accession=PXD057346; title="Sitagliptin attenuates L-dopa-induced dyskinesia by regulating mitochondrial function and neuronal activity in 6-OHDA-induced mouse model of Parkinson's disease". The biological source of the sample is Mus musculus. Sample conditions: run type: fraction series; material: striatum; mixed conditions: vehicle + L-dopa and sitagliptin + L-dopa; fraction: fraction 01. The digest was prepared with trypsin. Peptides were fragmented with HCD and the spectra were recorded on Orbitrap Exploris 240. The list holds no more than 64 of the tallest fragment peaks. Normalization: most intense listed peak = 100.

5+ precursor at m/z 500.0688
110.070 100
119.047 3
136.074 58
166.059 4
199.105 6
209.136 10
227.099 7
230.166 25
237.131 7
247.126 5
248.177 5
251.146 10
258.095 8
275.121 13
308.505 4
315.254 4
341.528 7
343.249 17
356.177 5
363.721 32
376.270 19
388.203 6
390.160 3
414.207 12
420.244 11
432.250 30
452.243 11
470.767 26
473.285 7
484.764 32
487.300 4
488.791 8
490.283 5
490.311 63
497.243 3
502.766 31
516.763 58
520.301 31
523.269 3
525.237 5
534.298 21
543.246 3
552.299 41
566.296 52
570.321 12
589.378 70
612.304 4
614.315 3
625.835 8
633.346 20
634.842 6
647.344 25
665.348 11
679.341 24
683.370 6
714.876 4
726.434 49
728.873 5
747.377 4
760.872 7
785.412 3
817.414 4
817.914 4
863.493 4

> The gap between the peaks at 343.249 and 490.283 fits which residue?
The spacing comes out at 147.034. That corresponds to methionine (M) with oxidation, residue mass 147.035.

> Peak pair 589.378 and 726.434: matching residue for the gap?
gap=137.056; residue=histidine (H); residue mass=137.059

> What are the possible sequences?
[TMT6plex]-LM[Oxidation]QEREVPEYLHHVNK[TMT6plex] - 99%

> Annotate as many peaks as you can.
ion	m/z
imm H	110.07
y3	589.38
y2	490.31
b6++	516.76
imm Y	136.07
b7++	566.30
y4	726.43
y4++	363.72
y5++	432.25
tag ion	230.17
b9++	679.34
y1	376.27
b1	343.25
internal HH	275.12
internal YLH	414.21
y7++	570.32
b5++	452.24
internal LH	251.15
internal HV-CO	209.14
y8-H2O++	625.84
y6++	488.79
internal PE	227.10
internal HV	237.13
y2-NH3	473.29
b10++	760.87
y8++	634.84
y9++	683.37
internal PE-CO	199.11
internal LHH	388.20
internal HH-CO	247.13
b2	490.28
a1	315.25
y5	863.49
b4	747.38
b11++ isotope	817.91
b11++	817.41
internal PEY	390.16
internal QERE	543.25

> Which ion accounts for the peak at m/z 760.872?
The identity of the m/z 760.872 peak is b10++: the first 10 residues (LMQEREVPEY), charge 2+.

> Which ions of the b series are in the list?
b1, b2, b4, b5, b6, b7, b9, b10 and b11.